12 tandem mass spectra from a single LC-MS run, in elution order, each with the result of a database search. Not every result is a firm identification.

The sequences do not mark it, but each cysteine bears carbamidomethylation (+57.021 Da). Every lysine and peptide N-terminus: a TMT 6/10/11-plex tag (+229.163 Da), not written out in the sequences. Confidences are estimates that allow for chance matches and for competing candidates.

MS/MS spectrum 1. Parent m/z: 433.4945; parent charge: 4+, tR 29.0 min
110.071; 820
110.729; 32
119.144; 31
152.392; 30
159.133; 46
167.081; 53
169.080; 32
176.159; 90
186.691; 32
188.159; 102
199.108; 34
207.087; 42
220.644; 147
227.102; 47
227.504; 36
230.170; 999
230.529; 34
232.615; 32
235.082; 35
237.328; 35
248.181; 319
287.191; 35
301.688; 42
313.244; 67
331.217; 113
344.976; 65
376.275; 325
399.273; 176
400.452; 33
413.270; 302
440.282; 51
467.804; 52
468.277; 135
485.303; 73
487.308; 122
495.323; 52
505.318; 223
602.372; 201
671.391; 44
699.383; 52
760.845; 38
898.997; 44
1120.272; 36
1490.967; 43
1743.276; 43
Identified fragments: [(230.17, "intact tag"), (110.07, "H immonium"), (376.28, "y1+"), (413.27, "b3++"), (505.32, "y2+"), (602.37, "y3+"), (468.28, "b2+"), (487.31, "y2-H2O+"), (331.22, "b1+"), (495.32, "int. HK"), (440.28, "a2+"), (227.10, "int. PE"), (671.39, "y4-H3PO4+"), (301.69, "y3++"), (199.11, "int. PE-CO")]
Putative IDs:
* THKHS(+79.97)PEK, probability 0.99
PTMs: phosphorylation on S5
Precursor error: +0.2 ppm
Protein's organism: Homo sapiens
Measured neutral mass: 1729.949 Da

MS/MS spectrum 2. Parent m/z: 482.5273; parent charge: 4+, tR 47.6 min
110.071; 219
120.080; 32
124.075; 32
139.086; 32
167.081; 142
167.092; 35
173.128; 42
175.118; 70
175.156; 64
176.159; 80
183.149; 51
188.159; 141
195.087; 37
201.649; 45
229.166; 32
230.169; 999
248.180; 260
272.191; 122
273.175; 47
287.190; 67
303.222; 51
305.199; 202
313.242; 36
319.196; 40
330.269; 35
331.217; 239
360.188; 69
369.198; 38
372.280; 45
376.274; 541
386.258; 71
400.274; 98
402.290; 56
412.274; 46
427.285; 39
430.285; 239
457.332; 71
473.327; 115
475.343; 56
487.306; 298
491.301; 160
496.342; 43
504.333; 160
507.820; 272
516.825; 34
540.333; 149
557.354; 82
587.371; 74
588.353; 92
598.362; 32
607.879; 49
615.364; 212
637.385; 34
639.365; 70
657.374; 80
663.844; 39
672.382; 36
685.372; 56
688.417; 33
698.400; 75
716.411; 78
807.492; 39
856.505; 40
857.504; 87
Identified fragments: [(230.17, "intact tag"), (376.27, "y1+"), (487.31, "b3+"), (507.82, "y5-H3PO4++"), (331.22, "b1+"), (430.29, "b2+"), (615.36, "b4+"), (491.30, "y2+"), (588.35, "y3+"), (557.35, "y6-H3PO4++"), (657.37, "y4-H3PO4+"), (716.41, "b5+"), (698.40, "b5-H2O+"), (587.37, "a4+"), (402.29, "a2+"), (303.22, "a1+"), (607.88, "y7-H3PO4++"), (412.27, "b2-H2O+"), (688.42, "a5+")]
Putative IDs:
* TVGQTVKS(+79.97)PDK, probability 0.99
PTMs: phosphorylation on S8
Precursor error: +0.3 ppm
Protein's organism: Homo sapiens
Measured neutral mass: 1926.080 Da

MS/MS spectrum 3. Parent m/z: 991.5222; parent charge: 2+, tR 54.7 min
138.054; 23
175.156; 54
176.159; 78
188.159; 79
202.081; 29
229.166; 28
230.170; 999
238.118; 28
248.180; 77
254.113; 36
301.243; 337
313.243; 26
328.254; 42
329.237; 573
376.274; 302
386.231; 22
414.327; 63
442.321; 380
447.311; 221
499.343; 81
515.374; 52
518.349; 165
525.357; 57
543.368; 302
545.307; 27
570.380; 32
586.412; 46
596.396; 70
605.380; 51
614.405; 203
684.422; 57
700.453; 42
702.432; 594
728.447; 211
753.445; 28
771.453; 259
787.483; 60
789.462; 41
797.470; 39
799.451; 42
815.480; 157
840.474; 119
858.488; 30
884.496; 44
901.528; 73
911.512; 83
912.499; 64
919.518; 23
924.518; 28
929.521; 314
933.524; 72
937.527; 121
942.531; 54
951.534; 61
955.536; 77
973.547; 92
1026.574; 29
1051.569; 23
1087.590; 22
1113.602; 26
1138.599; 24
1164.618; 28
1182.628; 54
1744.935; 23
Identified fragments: [(230.17, "intact tag"), (702.43, "y5+"), (329.24, "b1+"), (442.32, "b2+"), (301.24, "a1+"), (929.52, "b7+"), (376.27, "y1+"), (543.37, "b3+"), (771.45, "y6-H3PO4+"), (447.31, "y2+"), (728.45, "b5+"), (614.41, "b4+"), (518.35, "y3+"), (815.48, "b6+"), (911.51, "b7-H2O+"), (955.54, "y8-H3PO4+"), (901.53, "a7+"), (596.40, "b4-H2O+"), (912.50, "b7-NH3+"), (414.33, "a2+"), (787.48, "a6+"), (684.42, "y5-H2O+"), (525.36, "b3-H2O+"), (942.53, "precursor-H3PO4++"), (1182.63, "b10-H3PO4+"), (515.37, "a3+"), (605.38, "y4+"), (586.41, "a4+"), (700.45, "a5+"), (797.47, "b6-H2O+"), (858.49, "y7-H3PO4+"), (1026.57, "b8+"), (202.08, "int. NS"), (1113.60, "b9+")]
Putative IDs:
* VLTANSNPSS(+79.97)PSAAK, probability 0.95
PTMs: phosphorylation on S10
Precursor error: +0.6 ppm
Protein's organism: Homo sapiens
Measured neutral mass: 1981.030 Da

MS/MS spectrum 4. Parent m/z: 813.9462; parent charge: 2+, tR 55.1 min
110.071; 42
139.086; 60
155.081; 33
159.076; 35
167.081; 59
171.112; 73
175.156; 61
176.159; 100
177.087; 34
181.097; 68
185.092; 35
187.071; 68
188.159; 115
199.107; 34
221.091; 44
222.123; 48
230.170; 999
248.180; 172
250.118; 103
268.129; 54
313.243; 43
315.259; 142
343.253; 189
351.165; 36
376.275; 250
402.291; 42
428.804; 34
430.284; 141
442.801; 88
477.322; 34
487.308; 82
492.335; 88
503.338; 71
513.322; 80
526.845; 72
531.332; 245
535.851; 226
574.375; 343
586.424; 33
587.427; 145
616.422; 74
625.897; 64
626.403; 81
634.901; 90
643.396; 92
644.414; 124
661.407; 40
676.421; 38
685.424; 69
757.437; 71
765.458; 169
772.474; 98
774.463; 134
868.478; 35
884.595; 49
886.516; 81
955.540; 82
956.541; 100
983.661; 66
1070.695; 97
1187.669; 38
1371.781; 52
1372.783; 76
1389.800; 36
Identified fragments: [(230.17, "intact tag"), (574.38, "y3+"), (376.28, "y1+"), (531.33, "b3+"), (343.25, "b1+"), (315.26, "a1+"), (430.28, "b2+"), (644.41, "b4+"), (772.47, "b5+"), (643.40, "y4-H3PO4+"), (955.54, "b7-H3PO4+"), (626.40, "b4-H2O+"), (886.52, "b6+"), (513.32, "b3-H2O+"), (616.42, "a4+"), (503.34, "a3+"), (757.44, "y5-H3PO4+"), (402.29, "a2+"), (477.32, "y2+")]
Putative IDs:
* LSTIQNS(+79.97)PTK, probability 0.99
PTMs: phosphorylation on S7
Precursor error: -1.0 ppm
Protein's organism: Homo sapiens
Measured neutral mass: 1625.878 Da

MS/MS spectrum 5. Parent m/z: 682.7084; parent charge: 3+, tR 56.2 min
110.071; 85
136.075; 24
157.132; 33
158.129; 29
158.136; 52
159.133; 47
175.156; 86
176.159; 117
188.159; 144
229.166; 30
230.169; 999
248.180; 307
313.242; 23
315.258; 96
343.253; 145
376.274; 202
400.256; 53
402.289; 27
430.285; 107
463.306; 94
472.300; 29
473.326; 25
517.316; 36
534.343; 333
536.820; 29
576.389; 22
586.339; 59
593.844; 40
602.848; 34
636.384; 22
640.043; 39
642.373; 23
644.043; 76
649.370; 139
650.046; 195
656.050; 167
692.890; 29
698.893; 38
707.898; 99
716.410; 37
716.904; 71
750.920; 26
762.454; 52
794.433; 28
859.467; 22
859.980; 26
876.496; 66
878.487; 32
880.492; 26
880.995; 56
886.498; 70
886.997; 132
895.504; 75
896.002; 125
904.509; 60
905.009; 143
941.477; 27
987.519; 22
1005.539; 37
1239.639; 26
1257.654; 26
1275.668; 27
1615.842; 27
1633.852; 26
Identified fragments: [(230.17, "intact tag"), (534.34, "y3+"), (376.27, "y1+"), (650.05, "precursor-H3PO4+++"), (343.25, "b1+"), (649.37, "y4+"), (430.29, "b2+"), (707.90, "b9-H3PO4++"), (315.26, "a1+"), (463.31, "y2+"), (876.50, "y6+"), (586.34, "b4-H3PO4+"), (762.45, "y5+"), (593.84, "b7-H3PO4++"), (716.41, "y9-H3PO4++"), (1005.54, "y7+"), (517.32, "b3+"), (536.82, "b6-H3PO4++"), (472.30, "b5-H3PO4++"), (402.29, "a2+"), (859.47, "y6-NH3+"), (987.52, "y7-H2O+")]
Putative IDs:
* LSSS(+79.97)KENLDASK, probability 0.95
PTMs: phosphorylation on S4
Precursor error: +0.9 ppm
Protein's organism: Homo sapiens
Measured neutral mass: 2045.103 Da

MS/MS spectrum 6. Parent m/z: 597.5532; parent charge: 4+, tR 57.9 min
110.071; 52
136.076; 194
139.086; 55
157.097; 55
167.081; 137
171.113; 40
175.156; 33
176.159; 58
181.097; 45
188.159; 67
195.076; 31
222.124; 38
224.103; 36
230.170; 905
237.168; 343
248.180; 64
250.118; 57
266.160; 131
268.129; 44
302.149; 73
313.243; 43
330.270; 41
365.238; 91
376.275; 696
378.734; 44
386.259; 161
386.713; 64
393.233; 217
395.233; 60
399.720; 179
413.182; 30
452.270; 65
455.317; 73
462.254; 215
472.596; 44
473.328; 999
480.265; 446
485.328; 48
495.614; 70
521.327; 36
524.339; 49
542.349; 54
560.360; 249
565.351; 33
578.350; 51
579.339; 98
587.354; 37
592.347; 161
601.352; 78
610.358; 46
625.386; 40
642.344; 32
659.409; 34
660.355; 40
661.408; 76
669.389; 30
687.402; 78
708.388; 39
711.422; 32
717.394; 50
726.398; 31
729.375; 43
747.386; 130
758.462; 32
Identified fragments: [(473.33, "y2+"), (230.17, "intact tag"), (376.28, "y1+"), (480.27, "b2+"), (237.17, "y2++"), (560.36, "y3+"), (393.23, "b1+"), (462.25, "b2-H2O+"), (136.08, "Y immonium"), (747.39, "b5-H3PO4+"), (365.24, "a1+"), (601.35, "b7-H3PO4++"), (661.41, "y4+"), (455.32, "y2-H2O+"), (452.27, "a2+"), (542.35, "y3-H2O+"), (660.36, "b4-H2O+"), (521.33, "int. KY"), (758.46, "y5+")]
Putative IDs:
* YSPTS(+79.97)PKYS(+79.97)PTSPK, probability 0.60
* YSPT(+79.97)SPKYS(+79.97)PTSPK, probability 0.20
* YSPTSPKY(+79.97)S(+79.97)PTSPK, probability 0.10
Protein's organism: Homo sapiens
Measured neutral mass: 2386.184 Da

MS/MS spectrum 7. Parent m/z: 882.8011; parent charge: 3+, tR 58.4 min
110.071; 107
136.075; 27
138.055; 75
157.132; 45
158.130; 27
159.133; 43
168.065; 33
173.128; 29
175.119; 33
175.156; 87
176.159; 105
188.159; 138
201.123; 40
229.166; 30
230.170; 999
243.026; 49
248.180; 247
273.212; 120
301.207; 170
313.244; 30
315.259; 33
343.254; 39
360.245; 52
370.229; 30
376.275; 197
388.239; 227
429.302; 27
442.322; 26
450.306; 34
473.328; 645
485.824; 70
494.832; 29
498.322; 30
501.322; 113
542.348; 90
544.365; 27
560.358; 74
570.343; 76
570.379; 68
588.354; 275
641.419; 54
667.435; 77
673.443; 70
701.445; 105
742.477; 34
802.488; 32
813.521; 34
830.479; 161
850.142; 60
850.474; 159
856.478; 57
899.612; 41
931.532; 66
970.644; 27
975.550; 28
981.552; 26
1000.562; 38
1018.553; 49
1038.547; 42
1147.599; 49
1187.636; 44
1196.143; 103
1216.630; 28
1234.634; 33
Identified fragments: [(230.17, "intact tag"), (473.33, "y2+"), (588.35, "b4+"), (388.24, "b2+"), (376.28, "y1+"), (301.21, "b1+"), (830.48, "b6+"), (850.47, "precursor-H3PO4+++ 13C"), (273.21, "a1+"), (501.32, "b3+"), (701.45, "b5+"), (542.35, "y3-H3PO4+"), (570.34, "b4-H2O+"), (560.36, "a4+"), (485.82, "y5-H3PO4++"), (673.44, "a5+"), (931.53, "b7+"), (850.14, "precursor-H3PO4+++"), (360.25, "a2+"), (1147.60, "b9+"), (1018.55, "b8+"), (1038.55, "b16-H3PO4++"), (899.61, "y4-H3PO4+"), (201.12, "int. SL"), (450.31, "y4-H3PO4++"), (1234.63, "b10+"), (802.49, "a6+"), (370.23, "b2-H2O+"), (173.13, "int. SL-CO"), (1216.63, "b10-H2O+"), (970.64, "y5-H3PO4+"), (429.30, "int. AK")]
Putative IDs:
* ASLSLETSESSQEAKS(+79.97)PK, probability 0.99
PTMs: phosphorylation on S16
Precursor error: +1.7 ppm
Protein's organism: Homo sapiens
Measured neutral mass: 2645.381 Da

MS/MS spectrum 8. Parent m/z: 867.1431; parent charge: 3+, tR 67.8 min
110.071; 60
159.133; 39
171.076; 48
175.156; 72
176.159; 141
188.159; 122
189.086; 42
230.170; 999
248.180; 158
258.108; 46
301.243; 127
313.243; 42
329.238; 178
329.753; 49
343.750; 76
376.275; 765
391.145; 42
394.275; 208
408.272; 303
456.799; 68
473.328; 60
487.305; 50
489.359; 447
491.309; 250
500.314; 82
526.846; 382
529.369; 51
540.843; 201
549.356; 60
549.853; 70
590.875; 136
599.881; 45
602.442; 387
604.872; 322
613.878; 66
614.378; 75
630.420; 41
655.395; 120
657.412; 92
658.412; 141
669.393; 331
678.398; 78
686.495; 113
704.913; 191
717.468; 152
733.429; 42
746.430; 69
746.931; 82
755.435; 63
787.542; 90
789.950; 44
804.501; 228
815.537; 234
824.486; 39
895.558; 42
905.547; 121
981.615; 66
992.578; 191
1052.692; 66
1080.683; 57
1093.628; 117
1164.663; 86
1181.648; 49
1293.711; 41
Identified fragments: [(230.17, "intact tag"), (376.28, "y1+"), (489.36, "y2+"), (602.44, "y3+"), (669.39, "b8-H3PO4++"), (604.87, "b7-H3PO4++"), (408.27, "b3++"), (491.31, "b5-H3PO4++"), (815.54, "b3+"), (804.50, "y5+"), (540.84, "b6-H3PO4++"), (992.58, "y7+"), (704.91, "b9-H3PO4++"), (329.24, "b1+"), (717.47, "y4+"), (301.24, "a1+"), (905.55, "y6+"), (1093.63, "y8+"), (686.50, "b2+"), (787.54, "a3+"), (1164.66, "y9+"), (343.75, "b2++"), (456.80, "b4++"), (981.62, "b5-H3PO4+"), (755.44, "b10-H3PO4++"), (1080.68, "b6-H3PO4+"), (487.31, "int. KE"), (171.08, "int. TS-H2O"), (258.11, "int. QE"), (895.56, "b4-NH3+"), (391.15, "int. STSD"), (189.09, "int. TS"), (1293.71, "y10+")]
Putative IDs:
* VKEPS(+79.97)VQEATSTSDILK, probability 0.99
PTMs: phosphorylation on S5
Precursor error: -2.0 ppm
Protein's organism: Homo sapiens
Measured neutral mass: 2598.407 Da

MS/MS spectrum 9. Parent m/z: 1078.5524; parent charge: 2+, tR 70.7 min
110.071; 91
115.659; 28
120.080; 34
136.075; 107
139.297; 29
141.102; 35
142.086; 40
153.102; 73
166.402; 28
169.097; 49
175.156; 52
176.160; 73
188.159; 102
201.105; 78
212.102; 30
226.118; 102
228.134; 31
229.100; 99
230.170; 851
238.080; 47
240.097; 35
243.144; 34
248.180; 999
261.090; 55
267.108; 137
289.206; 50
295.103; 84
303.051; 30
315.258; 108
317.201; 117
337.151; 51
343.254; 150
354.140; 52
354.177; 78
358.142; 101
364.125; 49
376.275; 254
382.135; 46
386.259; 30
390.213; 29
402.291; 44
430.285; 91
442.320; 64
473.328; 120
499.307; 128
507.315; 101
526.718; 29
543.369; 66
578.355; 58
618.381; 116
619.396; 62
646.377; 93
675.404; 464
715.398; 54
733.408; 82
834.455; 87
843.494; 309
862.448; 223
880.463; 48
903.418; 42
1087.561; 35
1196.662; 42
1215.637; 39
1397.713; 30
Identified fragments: [(230.17, "intact tag"), (675.40, "y4+"), (843.49, "y6+"), (376.28, "y1+"), (862.45, "b6-H3PO4+"), (499.31, "b3-H3PO4+"), (317.20, "b1+"), (507.32, "y2+"), (646.38, "b4-H3PO4+"), (430.29, "b2+"), (733.41, "b5-H3PO4+"), (354.18, "int. PQQ"), (578.36, "y3+"), (289.21, "a1+"), (402.29, "a2+"), (1196.66, "y9+"), (1087.56, "b8-H3PO4+"), (120.08, "F immonium")]
Putative IDs:
* SLS(+79.97)FSEPQQPAPAMK, probability 0.80
* SLSFS(+79.97)EPQQPAPAMK, probability 0.20
Protein's organism: Homo sapiens
Measured neutral mass: 2155.090 Da

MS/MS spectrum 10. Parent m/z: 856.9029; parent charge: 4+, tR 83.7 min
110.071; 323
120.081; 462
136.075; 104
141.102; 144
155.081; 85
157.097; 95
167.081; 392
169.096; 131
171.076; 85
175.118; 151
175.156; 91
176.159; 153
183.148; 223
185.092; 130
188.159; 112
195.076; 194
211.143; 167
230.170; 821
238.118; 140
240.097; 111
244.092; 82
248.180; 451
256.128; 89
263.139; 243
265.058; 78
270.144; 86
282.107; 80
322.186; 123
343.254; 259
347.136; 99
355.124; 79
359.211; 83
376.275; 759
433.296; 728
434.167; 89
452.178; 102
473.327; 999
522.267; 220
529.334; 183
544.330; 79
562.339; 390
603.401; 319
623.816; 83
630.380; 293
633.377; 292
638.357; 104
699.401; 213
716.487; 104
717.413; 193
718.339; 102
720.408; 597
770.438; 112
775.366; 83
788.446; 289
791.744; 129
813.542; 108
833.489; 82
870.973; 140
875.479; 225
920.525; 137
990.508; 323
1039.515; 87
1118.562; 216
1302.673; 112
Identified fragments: [(230.17, "intact tag"), (376.28, "y1+"), (433.30, "y2+"), (720.41, "y5+"), (120.08, "F immonium"), (167.08, "int. PS-H2O"), (562.34, "y3+"), (990.51, "b7+"), (630.38, "b3+"), (633.38, "y4+"), (788.45, "b5+"), (343.25, "b1+"), (875.48, "b6+"), (1118.56, "b8+"), (699.40, "b4-H2O+"), (717.41, "b4+"), (529.33, "b2+"), (920.53, "y7+"), (185.09, "int. PS"), (770.44, "b5-H2O+"), (157.10, "int. PS-CO"), (833.49, "y6+"), (244.09, "int. DQ"), (544.33, "y3-H2O+"), (265.06, "int. PS(+79.97)")]
Putative IDs:
* LWTSASDQQMTEFSNPS(+79.97)PSTSISAEGK, probability 0.55
* LWTSASDQQMT(+79.97)EFSNPSPSTSISAEGK, probability 0.15
* LWTSASDQQMTEFS(+79.97)NPSPSTSISAEGK, probability 0.15
* LWTSASDQQMTEFSNPSPS(+79.97)TSISAEGK, probability 0.10
Protein's organism: Homo sapiens
Measured neutral mass: 3423.582 Da

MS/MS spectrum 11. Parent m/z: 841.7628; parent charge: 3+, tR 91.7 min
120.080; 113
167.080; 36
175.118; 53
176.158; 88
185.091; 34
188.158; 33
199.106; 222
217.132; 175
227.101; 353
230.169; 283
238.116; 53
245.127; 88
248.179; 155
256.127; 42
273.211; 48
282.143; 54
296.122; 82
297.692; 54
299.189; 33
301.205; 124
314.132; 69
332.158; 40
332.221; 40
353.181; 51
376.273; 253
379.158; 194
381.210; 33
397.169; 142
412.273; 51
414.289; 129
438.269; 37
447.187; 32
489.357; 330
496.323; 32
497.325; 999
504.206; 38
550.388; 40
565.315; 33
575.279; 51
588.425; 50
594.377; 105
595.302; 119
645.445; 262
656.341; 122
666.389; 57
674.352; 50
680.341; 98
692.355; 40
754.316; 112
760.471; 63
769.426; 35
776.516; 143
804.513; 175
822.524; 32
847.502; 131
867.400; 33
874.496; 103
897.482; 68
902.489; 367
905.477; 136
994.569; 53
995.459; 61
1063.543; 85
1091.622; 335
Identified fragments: [(230.17, "intact tag"), (397.17, "b1+"), (905.48, "y8+"), (656.34, "b4-H3PO4+"), (120.08, "F immonium"), (754.32, "b4+"), (1063.54, "y10+"), (897.48, "b6-H3PO4+"), (995.46, "b6+"), (175.12, "y1+"), (412.27, "b2-H3PO4+"), (769.43, "b5-H3PO4+"), (867.40, "b5+")]
Putative IDs:
* S(+79.97)IEDLQPPSALSAPFTNSLAR, probability 0.90
PTMs: phosphorylation on S1
Precursor error: +1.8 ppm
Protein's organism: Homo sapiens
Measured neutral mass: 2522.267 Da

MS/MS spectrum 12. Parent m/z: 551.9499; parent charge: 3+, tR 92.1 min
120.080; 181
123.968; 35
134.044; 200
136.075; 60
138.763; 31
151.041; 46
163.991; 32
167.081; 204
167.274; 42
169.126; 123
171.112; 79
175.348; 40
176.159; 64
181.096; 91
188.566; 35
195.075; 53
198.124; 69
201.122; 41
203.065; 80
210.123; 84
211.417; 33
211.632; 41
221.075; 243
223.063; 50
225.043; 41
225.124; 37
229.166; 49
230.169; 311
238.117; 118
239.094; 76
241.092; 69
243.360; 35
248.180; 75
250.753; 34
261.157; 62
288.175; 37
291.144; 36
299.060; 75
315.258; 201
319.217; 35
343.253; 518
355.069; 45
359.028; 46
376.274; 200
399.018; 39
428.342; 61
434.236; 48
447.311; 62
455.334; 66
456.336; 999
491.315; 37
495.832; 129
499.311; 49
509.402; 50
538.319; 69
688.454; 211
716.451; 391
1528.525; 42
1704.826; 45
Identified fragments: [(456.34, "b2+"), (343.25, "b1+"), (716.45, "b4+"), (230.17, "intact tag"), (221.08, "y2+"), (688.45, "a4+"), (315.26, "a1+"), (134.04, "y1+"), (203.07, "y2-H2O+"), (428.34, "a2+"), (136.08, "Y immonium")]
Putative IDs:
* LLPYPTLAS(+79.97)PASD, probability 0.85
* LLPYPT(+79.97)LASPASD, probability 0.05
PTMs: phosphorylation on S9
Precursor error: +0.8 ppm
Protein's organism: Homo sapiens
Measured neutral mass: 1652.828 Da

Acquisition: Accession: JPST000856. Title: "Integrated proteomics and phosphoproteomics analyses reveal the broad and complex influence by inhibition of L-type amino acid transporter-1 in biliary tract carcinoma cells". Material from Homo sapiens was analysed. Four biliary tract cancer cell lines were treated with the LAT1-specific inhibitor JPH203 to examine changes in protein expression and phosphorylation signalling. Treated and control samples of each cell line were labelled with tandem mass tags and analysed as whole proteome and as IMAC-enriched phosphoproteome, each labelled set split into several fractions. Sample details: strain: KKU-213; material: biliary tract cancer cells; extract: IMAC phosphopeptide enrichment. The enzyme used for digestion was trypsin. Note that the instrument was Q Exactive.